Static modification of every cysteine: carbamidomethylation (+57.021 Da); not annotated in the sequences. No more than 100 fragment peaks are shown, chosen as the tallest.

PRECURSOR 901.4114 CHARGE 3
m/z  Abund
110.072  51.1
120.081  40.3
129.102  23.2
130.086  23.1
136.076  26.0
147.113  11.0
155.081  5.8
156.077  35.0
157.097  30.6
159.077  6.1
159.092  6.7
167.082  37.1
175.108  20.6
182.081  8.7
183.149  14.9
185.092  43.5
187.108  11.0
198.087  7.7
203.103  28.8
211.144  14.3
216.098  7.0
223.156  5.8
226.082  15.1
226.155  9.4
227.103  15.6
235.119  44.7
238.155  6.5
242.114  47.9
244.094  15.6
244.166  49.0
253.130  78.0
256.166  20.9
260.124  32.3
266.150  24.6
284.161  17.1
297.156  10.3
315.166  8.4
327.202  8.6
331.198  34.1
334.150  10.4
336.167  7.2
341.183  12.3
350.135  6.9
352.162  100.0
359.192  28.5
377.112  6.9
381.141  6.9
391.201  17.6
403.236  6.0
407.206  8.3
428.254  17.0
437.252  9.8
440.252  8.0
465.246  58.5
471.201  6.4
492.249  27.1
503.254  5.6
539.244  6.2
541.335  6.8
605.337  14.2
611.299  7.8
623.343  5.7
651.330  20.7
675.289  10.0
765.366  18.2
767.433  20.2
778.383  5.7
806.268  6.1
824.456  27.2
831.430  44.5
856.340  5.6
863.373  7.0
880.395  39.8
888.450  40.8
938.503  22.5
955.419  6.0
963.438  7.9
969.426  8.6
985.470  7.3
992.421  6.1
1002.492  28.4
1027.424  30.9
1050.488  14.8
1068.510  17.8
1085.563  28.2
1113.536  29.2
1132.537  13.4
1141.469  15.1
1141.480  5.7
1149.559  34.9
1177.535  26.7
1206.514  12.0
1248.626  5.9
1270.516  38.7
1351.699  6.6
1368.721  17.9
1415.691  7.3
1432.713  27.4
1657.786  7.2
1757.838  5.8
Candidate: DVHIWNDM(ox)NEPSVFNGPEITM(ox)PK
Confidence: probable
Other possibilities: DVHLWNDM(ox)NEPSVFNGPEITM(ox)PK, unlikely
These differ only by I and L, which have the same mass.
PTMs: oxidation on M8 and oxidation on M21 | Calculated monoisotopic mass: 2701.2152 Da | Error: -1.1 ppm | Backbone bonds with an ion: 18 of 22 | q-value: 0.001 | Stretches of unproven order: D1-H3, P11-S12, P17-E18
Ions assigned under the best match:
352.162: b3
465.246: b4
110.072: immonium H
244.166: y2
831.430: y7
185.092: int PS
888.450: y8
120.081: immonium F
880.395: b7
1270.516: b10
167.082: int PS-H2O
1149.559: y10
1027.424: b8
157.097: int PS-CO
1002.492: y9
1085.563: y10-CH4SO
1432.713: y13
824.456: y8-CH4SO
492.249: y4
266.150: int PSV-H2O
129.102: y1-H2O
130.086: y1-NH3
651.330: b5
767.433: y7-CH4SO
765.366: b6
1368.721: y13-CH4SO
391.201: y3
284.161: int PSV
428.254: y4-CH4SO
227.103: int EP
244.094: int NE
226.082: int NE-H2O
1141.469: b9
605.337: y5
1132.537: y10-NH3
1206.514: b10-CH4SO
147.113: y1
187.108: a2
334.150: b3-H2O
675.289: b11-H2O++
437.252: a4
226.155: y2-H2O
327.202: y3-CH4SO
969.426: y17++
963.438: b8-CH4SO
985.470: y9-NH3
1415.691: y13-NH3
1657.786: y15-H2O
216.098: int NE-CO
863.373: b7-NH3
377.112: int NDM(ox)
541.335: y5-CH4SO
159.092: immonium W
1248.626: y11
155.081: int GP

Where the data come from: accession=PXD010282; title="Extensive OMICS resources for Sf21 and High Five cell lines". Species in the dataset: Spodoptera frugiperda and Trichoplusia ni. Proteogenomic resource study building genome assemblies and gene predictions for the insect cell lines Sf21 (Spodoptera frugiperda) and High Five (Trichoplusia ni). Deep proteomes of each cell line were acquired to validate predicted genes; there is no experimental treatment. Sample conditions: strain: Sf21; material: cells; extract: tryptic peptides, high pH reversed-phase prefractionated; method: MaxQuant Andromeda peak list, HCD FTMS. Cleavage enzyme: trypsin. Peaks come from MaxQuant's processed lists, in which most multiply charged fragments are given as 1+.